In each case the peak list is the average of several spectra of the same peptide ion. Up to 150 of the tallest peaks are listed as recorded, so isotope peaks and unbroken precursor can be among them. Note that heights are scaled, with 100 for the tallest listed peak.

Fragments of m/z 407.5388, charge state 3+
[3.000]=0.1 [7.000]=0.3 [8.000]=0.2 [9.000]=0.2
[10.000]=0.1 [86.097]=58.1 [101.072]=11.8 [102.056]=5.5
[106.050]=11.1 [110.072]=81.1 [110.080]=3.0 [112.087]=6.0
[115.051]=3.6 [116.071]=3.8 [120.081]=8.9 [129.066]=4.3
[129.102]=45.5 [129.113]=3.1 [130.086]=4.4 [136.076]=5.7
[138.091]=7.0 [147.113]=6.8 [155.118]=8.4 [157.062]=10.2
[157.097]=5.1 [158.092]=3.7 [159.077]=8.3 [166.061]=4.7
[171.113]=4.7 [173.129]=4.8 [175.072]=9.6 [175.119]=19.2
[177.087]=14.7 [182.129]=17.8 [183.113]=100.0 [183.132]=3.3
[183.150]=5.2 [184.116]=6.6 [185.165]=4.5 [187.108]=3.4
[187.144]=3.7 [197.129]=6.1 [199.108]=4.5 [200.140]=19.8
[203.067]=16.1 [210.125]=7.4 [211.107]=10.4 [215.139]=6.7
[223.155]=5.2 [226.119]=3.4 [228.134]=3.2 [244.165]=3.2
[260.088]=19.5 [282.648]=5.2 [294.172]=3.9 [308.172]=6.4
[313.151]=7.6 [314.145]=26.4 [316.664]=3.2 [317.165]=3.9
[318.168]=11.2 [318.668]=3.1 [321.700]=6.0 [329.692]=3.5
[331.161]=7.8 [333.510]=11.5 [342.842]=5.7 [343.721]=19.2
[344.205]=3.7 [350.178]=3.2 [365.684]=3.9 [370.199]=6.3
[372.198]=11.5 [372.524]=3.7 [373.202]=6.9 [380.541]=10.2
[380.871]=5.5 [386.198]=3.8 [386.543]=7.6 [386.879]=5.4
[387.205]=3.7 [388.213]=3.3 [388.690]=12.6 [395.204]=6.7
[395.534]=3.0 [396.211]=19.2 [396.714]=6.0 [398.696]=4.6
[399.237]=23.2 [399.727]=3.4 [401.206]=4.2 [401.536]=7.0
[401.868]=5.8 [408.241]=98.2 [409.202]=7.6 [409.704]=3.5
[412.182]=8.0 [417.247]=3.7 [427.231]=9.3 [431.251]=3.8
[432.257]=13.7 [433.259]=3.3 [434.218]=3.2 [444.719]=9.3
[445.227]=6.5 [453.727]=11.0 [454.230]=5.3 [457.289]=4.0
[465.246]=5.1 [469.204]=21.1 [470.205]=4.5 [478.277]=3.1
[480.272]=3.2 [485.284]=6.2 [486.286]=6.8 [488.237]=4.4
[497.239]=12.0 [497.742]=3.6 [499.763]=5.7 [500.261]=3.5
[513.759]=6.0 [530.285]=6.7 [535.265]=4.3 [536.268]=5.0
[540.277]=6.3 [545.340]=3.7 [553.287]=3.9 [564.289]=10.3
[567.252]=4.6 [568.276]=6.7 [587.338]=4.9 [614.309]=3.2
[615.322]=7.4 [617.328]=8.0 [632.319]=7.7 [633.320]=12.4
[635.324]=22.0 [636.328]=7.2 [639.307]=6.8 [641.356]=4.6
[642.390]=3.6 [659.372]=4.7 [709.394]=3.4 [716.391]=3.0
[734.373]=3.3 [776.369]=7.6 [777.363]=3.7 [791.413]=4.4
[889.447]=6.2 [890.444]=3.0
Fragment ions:
- 106.05: y1 +S
- 177.09: y2 +A
- 314.15: y3 +H
- 427.23: y4 +I
- 564.29: y5 +H
- 282.65: y5(2+)
- 635.32: y6 +A
- 318.17: y6(2+)
- 791.41: y8 +GV
- 396.21: y8(2+)
- 453.73: y9(2+) +D
- 497.24: y10(2+) +S
- 228.13: b2 +QV
- 159.08: y2-H2O
- 617.33: y6-H2O
- 716.39: y7-H2O
- 444.72: y9-H2O(2+)
- 488.24: y10-H2O(2+)
- 210.13: b2-H2O
- 211.11: b2-NH3
- 412.18: b4-H2O
- 469.20: b5-H2O
- 568.28: b6-H2O
- 639.31: b7-H2O
- 776.37: b8-H2O
- 388.69: b8-H2O(2+)
- 889.45: b9-H2O
- 445.23: b9-H2O(2+)
- 513.76: b10-H2O(2+)
- 101.07: a1
- 200.14: a2
- 401.54: precursor-H2O(3+)
- 129.10: internal-GV-CO
- 157.10: internal-GV
- 171.11: internal-VA
- 175.07: internal-SD-CO
- 187.11: internal-VS
- 203.07: internal-SD
- 260.09: internal-SDG
- 308.17: internal-VAH
- 388.21: internal-HIH
- 86.10: imm. L/I
- 110.07: imm. H
- 318.67: y6(2+) isotope
- 396.71: y8(2+) isotope
- 401.87: precursor-H2O(3+) isotope
- 454.23: y9(2+) isotope
- 470.21: b5-H2O isotope
- 497.74: y10(2+) isotope
- 636.33: y6 isotope
- 777.36: b8-H2O isotope
- 890.44: b9-H2O isotope
Top candidate: QVSDGVAHIHAS
P(correct): 0.99
Modified residues: none
Formula: C51H81N17O18
Explained intensity: 46%
Cleavages seen: 9 of 11
From protein: Small ribosomal subunit protein uS11 (rpsK, P0A7R9)
Organism: Escherichia coli
Stretches of unproven order: Q1-V2, G5-V6

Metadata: Taxon: Escherichia coli. Fragmentation was carried out by HCD.